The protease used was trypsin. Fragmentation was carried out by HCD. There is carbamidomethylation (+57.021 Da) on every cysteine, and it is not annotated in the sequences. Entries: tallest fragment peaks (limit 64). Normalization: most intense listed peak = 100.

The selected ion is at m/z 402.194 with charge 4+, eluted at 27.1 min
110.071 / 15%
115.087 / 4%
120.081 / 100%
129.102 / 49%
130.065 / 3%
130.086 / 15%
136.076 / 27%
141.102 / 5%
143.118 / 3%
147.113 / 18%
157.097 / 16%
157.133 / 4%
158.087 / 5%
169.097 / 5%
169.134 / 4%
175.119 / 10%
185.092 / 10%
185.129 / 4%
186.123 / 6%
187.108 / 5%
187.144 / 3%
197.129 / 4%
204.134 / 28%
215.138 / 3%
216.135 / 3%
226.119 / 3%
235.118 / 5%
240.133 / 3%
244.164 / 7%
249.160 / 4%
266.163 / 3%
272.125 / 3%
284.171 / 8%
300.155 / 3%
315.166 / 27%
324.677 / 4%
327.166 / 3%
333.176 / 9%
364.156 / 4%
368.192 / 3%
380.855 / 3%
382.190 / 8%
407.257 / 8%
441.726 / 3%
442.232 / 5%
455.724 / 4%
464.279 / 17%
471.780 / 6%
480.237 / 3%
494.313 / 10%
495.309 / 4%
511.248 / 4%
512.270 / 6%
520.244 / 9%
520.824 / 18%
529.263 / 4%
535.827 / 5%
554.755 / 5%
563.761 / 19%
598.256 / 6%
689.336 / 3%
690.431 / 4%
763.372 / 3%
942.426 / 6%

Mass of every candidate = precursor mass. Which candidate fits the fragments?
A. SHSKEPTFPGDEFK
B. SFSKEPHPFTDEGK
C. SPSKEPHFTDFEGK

C; SPSKEPHFTDFEGK.

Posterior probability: 0.99
Peak identities:
110.071 → imm. H
120.081 → imm. F
129.102 → y1-H2O
130.086 → y1-NH3
147.113 → y1
157.097 → a2
158.087 → y3-H2O^2
185.092 → b2
186.123 → y2-H2O
187.108 → y2-NH3
204.134 → y2
216.135 → SK internal
235.118 → PH internal
272.125 → b3
315.166 → y3-H2O
333.176 → y3
382.190 → b7^2
442.232 → PSKE internal
455.724 → b8^2
511.248 → b5-H2O
529.263 → b5
554.755 → b10-H2O^2
563.761 → b10^2
763.372 → b7